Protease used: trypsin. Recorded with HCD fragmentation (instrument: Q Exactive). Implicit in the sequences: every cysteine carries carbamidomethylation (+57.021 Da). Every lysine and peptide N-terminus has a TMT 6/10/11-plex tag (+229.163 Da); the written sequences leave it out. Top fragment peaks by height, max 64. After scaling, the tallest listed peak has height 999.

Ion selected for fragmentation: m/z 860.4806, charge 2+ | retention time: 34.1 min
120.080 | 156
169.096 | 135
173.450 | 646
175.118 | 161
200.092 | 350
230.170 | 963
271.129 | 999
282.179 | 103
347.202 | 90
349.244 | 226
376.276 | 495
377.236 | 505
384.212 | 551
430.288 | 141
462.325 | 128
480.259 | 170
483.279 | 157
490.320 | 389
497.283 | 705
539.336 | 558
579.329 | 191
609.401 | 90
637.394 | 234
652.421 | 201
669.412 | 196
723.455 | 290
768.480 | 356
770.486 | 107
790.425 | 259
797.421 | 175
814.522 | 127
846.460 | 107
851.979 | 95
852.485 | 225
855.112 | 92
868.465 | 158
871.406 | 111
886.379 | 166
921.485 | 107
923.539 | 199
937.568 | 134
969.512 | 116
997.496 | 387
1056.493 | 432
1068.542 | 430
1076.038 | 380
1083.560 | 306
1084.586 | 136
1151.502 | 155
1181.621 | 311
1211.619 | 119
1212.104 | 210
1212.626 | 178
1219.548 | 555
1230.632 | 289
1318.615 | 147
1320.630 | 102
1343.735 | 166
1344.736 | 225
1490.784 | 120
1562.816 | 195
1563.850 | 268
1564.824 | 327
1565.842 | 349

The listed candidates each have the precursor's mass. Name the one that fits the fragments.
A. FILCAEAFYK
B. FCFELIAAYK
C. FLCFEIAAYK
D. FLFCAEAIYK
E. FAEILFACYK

(D)
Matched b and y ions by option: 7 for A, 5 for B, 9 for C, 16 for D and 5 for E.

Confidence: near certain, 99%
Explained peaks:
m/z 120.080: F immonium
m/z 230.170: cleaved tag
m/z 349.244: a_1
m/z 376.276: y_1
m/z 377.236: b_1
m/z 462.325: a_2
m/z 490.320: b_2
m/z 539.336: y_2
m/z 609.401: a_3
m/z 637.394: b_3
m/z 652.421: y_3
m/z 723.455: y_4
m/z 797.421: b_4
m/z 851.979: precursor-NH3^2+
m/z 868.465: b_5
m/z 923.539: y_6
m/z 997.496: b_6
m/z 1068.542: b_7
m/z 1083.560: y_7
m/z 1181.621: b_8
m/z 1212.626: y_8-H2O
m/z 1230.632: y_8
m/z 1343.735: y_9
m/z 1344.736: y_9 isotope